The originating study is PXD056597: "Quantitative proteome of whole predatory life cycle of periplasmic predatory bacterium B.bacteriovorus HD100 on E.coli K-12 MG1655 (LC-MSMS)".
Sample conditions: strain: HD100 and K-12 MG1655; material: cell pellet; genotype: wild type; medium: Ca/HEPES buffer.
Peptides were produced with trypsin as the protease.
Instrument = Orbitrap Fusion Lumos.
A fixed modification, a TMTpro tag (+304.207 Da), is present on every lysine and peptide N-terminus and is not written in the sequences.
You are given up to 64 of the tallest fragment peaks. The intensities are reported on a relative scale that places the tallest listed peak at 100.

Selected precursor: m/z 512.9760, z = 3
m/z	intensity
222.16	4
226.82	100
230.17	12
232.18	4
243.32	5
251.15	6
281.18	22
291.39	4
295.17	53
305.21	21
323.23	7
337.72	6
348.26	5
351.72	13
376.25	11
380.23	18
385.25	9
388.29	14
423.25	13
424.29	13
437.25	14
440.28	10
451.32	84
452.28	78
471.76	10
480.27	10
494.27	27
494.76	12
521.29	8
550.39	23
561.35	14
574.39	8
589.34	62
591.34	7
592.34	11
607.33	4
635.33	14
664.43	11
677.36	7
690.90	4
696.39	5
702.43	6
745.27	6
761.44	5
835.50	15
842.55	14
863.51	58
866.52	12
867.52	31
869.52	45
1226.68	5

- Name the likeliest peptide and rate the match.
  FHLGNNVK (0.99)

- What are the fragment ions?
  [(451.32, "y1"), (550.39, "y2"), (664.43, "y3"), (835.50, "y5"), (452.28, "b1"), (589.34, "b2"), (295.17, "b2^2"), (702.43, "b3"), (351.72, "b3^2"), (380.23, "b4^2"), (437.25, "b5^2"), (494.27, "b6^2"), (761.44, "y4-NH3"), (424.29, "a1"), (561.35, "a2"), (251.15, "int(HL)"), (305.21, "cleaved tag")]

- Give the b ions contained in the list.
  b1, b2, b3, b4, b5 and b6.

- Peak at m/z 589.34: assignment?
  mz=589.34; ion=b2; description=the first 2 residues (FH), charge 1+

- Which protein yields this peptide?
  Large ribosomal subunit protein bL27 (rpmA, Q6MGS4), residues 45 to 52.